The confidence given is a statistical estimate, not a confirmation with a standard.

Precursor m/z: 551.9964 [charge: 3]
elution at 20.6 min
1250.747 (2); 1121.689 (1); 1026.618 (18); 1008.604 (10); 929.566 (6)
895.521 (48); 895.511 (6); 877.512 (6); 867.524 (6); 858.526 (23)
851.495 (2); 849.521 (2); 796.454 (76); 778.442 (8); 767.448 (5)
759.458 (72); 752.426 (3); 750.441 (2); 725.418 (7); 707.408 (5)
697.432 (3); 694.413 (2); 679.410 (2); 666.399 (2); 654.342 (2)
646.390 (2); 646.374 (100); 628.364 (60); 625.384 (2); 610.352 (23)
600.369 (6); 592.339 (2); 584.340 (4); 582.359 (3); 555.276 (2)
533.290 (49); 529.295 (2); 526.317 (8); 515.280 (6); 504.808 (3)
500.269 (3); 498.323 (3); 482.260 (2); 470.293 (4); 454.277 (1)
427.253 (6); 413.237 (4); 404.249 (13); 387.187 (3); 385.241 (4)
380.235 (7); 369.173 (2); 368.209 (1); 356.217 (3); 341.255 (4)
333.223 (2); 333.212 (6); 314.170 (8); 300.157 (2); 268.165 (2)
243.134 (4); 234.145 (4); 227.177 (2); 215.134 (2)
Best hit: KLVEGTPAVILEAVSK, probability 0.99
Modifications: none
Precursor mass error: -2.4 ppm
Explained intensity: 89%
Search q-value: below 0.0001
Taxon: Akkermansia muciniphila
Precursor neutral mass: 1652.967 Da
Order taken from the database: K1-V3, G5-T6, S15-K16
Marked peaks:
- y2, 234.145
- y3, 333.212
- y4, 404.249
- y5, 533.290
- y6, 646.374
- y7, 759.458
- y7(2+), 380.235
- y8, 858.526
- y9, 929.566
- y10, 1026.618
- b3, 341.255
- b4, 470.293
- b6, 628.364
- b7, 725.418
- b8, 796.454
- b9, 895.521
- b10, 1008.604
- b10(2+), 504.808
- b11, 1121.689
- y5-H2O, 515.280
- y12-NH3(2+), 584.340
- b6-H2O, 610.352
- b7-H2O, 707.408
- b8-H2O, 778.442
- b9-H2O, 877.512
- a6, 600.369
- a9, 867.524
- int(IL), 227.177
- int(LE), 243.134
- int(PAV), 268.165
- int(EAV), 300.157
- int(LEA), 314.170
- int(ILE), 356.217
- int(VEGT), 387.187
- int(LEAV), 413.237
- int(ILEA), 427.253

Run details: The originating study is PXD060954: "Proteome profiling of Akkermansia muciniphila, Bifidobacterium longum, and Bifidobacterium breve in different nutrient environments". The sample was taken from Akkermansia muciniphila ATCC BAA-835. Experimental condition: strain: ATCC BAA-835; treatment: monoculture; medium: BHI base medium; material: cell pellet; time: 24 h. Protein digestion was performed with trypsin. Mass spectrometer: timsTOF Pro.